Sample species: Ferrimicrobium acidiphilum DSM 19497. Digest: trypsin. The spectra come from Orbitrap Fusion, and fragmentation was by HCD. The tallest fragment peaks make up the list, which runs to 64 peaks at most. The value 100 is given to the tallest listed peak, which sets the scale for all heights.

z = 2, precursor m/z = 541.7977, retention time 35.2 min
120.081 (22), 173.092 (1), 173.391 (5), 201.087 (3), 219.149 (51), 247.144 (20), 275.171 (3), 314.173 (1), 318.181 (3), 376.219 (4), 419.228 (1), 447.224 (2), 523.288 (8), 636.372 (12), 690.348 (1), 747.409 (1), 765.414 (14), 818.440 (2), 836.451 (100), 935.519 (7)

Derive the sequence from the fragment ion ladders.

The precursor appears at m/z 541.7977 with charge 2+; its neutral mass is 1081.581 Da.

We read the y series from the C-terminus, starting from water plus a proton (19.018):
y(n) 275.171: +256.153 = a gap (could be K + Q, in either order)
y(n) 376.219: +101.048 = T
y(n) 523.288: +147.069 = F
y(n) 636.372: +113.084 = L/I
y(n) 765.414: +129.042 = E
y(n) 836.451: +71.037 = A
y(n) 935.519: +99.068 = V
MH+ - last y ion: 147.07 = F

The b series goes from the N-terminus, and its starting value is a proton (1.007):
b2 247.144: +246.137 = a gap (could be F + V, in either order)
b3 318.181: +71.037 = A
b4 447.224: +129.043 = E

The steps fix FVAELFT<gap 256.153>, where a mass stands for residues that they leave open. L stands for leucine or isoleucine, which have the same mass.

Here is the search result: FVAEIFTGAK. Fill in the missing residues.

256.153 = GAK (calculated 256.154)
Its calculated mass is 1081.581 Da, and the precursor gives 1081.581.

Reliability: 99%
Fragment ions:
y3: 275.171
y4: 376.219
y5: 523.288
y6: 636.372
y7: 765.414
y8: 836.451
y9: 935.519
b2: 247.144
b3: 318.181
b4: 447.224
y7-18: 747.409
y8-18: 818.440
a2: 219.149
a4: 419.228
internal AE-28: 173.092
internal AE: 201.087
internal AEI: 314.173
immonium F: 120.081